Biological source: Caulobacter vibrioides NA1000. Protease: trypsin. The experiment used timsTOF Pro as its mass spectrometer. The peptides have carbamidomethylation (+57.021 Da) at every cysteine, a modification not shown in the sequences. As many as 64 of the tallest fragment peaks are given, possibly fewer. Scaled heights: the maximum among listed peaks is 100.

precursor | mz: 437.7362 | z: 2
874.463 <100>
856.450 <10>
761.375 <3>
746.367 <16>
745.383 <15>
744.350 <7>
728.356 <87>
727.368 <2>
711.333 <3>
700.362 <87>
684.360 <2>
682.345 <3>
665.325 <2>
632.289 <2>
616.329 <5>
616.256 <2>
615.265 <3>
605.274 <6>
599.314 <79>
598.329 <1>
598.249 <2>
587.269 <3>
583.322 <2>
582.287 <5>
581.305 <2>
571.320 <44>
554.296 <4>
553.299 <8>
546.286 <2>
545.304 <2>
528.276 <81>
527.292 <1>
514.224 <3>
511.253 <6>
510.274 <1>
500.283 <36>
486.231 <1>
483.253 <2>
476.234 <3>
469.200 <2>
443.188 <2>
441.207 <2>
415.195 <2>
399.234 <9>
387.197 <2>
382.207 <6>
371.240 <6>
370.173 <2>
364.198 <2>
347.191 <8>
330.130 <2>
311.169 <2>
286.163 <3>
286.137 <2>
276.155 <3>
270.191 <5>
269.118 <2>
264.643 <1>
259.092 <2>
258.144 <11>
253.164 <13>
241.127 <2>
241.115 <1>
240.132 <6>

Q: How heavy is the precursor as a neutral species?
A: The expression (m/z − 1.00728) × 2 evaluates to 873.458 Da.

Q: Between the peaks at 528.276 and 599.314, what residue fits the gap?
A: The spacing comes out at 71.038. That corresponds to alanine (A), residue mass 71.037.

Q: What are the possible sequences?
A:
  LREEAEK (0.98)

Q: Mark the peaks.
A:
b2-17: 253.164
y2-18: 258.144
int(EE): 259.092
b4(2+): 264.643
b2: 270.191
y2: 276.155
int(EEA): 330.130
y3: 347.191
a3: 371.240
b3-17: 382.207
b3: 399.234
int(REE): 415.195
y4: 476.234
int(REEA): 486.231
a4: 500.283
b4-17: 511.253
b4: 528.276
a5: 571.320
b5-18: 581.305
b5-17: 582.287
y5-18: 587.269
b5: 599.314
y5: 605.274
a6: 700.362
b6-17: 711.333
b6: 728.356
y6-17: 744.350
y6: 761.375
precursor: 874.463

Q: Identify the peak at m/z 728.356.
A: At m/z 728.356 the ion is b6, which denotes the first 6 residues (LREEAE), charge 1+.

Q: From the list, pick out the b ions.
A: b2, b3, b4, b5 and b6.

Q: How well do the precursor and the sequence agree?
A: Theoretical m/z = 437.7351, thus error = +2.6 ppm.

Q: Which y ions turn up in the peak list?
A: y2, y3, y4, y5 and y6.